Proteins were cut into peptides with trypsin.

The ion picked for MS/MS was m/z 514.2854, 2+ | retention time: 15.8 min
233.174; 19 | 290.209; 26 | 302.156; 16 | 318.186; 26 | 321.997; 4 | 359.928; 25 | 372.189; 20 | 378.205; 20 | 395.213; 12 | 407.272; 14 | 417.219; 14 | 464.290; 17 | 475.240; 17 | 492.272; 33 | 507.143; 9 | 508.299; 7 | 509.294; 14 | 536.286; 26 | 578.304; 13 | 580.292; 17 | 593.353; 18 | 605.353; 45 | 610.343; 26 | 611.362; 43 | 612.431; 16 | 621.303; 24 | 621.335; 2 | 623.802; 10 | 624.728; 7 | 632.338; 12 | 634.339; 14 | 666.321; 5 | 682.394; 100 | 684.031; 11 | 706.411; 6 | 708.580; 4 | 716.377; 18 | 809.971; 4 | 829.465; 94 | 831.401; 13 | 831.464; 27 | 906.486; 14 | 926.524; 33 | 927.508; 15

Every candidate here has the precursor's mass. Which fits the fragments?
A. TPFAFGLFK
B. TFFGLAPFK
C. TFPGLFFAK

Result: A, TPFAFGLFK. Totals of matched b and y ions: 8 for A, 1 for B and 2 for C.

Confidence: 0.99
Peak labels: 318.186 a3, 407.272 y3, 417.219 b4, 464.290 y4, 611.362 y5, 621.303 b6, 682.394 y6, 716.377 b7-H2O, 829.465 y7, 926.524 y8